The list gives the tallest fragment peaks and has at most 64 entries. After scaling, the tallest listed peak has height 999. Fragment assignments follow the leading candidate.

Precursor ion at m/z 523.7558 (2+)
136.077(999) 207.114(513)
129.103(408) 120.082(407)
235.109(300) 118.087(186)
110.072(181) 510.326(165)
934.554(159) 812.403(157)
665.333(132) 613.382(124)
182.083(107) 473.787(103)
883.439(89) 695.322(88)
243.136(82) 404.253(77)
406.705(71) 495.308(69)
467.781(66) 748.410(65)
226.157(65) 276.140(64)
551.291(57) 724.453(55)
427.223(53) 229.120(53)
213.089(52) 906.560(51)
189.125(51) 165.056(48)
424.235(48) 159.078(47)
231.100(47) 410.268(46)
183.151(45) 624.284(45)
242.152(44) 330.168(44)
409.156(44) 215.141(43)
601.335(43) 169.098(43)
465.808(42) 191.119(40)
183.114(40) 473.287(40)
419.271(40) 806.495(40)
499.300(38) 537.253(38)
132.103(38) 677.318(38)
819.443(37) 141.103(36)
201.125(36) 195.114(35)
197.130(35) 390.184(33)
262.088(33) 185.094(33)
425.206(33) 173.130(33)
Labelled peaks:
y1: 118.087
y2: 189.125
y4: 404.253
y5: 551.291
y6: 665.333
y7: 812.403
y7++: 406.705
y8: 883.439
b2: 235.109
y6-CH4SO: 601.335
y8-CH4SO: 819.443
a2: 207.114
int SA: 159.078
int NM[Oxidation]: 262.088
int M[Oxidation]K: 276.140
int NM[Oxidation]K: 390.184
int FNM[Oxidation]: 409.156
int FNM[Oxidation]K: 537.253
imm(F): 120.082
imm(Y): 136.077
Interpretation: YAFNM[Oxidation]KSAV (high)
Formula: C47H71N11O14S
Theoretical neutral mass: 1045.4903 Da
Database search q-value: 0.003
Precursor neutral mass: 1045.497 Da
Order not fixed by the main ion series: K6-S7

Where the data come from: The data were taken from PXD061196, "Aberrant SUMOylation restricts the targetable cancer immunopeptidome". Organism(s): Homo sapiens. A protease was not used on the sample before the peptides were measured. The instrument was Q Exactive, and the fragmentation method was HCD.